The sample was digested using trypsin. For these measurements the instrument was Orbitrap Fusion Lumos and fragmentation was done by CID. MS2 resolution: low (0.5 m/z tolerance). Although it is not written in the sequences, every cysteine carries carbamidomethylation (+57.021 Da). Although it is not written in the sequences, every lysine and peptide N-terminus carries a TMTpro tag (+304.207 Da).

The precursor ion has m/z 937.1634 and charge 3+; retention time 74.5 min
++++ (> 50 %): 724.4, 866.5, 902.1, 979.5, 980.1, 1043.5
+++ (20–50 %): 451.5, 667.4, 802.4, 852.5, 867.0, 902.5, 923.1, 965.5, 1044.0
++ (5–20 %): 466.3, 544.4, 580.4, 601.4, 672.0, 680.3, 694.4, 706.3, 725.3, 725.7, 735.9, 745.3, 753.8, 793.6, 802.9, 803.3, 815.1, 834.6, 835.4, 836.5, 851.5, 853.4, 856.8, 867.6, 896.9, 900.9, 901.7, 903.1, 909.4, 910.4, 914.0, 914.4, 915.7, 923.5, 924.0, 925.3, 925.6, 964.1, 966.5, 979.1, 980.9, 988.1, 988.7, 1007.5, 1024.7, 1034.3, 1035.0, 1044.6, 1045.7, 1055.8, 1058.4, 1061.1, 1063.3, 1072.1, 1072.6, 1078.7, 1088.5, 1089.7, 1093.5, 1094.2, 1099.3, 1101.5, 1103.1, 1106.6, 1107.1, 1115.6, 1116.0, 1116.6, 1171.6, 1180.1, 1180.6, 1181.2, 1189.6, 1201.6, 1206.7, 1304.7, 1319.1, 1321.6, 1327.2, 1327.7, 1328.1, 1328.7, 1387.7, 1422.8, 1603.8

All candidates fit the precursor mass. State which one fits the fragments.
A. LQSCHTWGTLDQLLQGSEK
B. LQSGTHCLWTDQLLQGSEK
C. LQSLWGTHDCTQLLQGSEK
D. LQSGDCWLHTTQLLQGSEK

B, which is LQSGTHCLWTDQLLQGSEK. Matched b and y ions by option: 20 for A, 26 for B, 18 for C and 17 for D.

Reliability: 0.99
Assignments: y1 451.5, y2 580.4, y3 667.4, y4 724.4, y5 852.5, y6 965.5, y7 1078.7, y8 1206.7, y10 1422.8, b7 1088.5, b8 1201.6, b8^2 601.4, b9 1387.7, b9^2 694.4, b11 1603.8, b11^2 802.4, b12^2 866.5, b13^2 923.1, b14^2 979.5, b15^2 1043.5, b16^2 1072.1, b17^2 1116.0, b18^2 1180.1, y4-H2O 706.3, y5-H2O 834.6, y5-NH3 835.4, y9-NH3 1304.7, b10-H2O^2 735.9, b13-H2O^2 914.0, b17-H2O^2 1106.6, y4 iso1 725.3, y5-NH3 iso1 836.5, y5 iso1 853.4, y6 iso1 966.5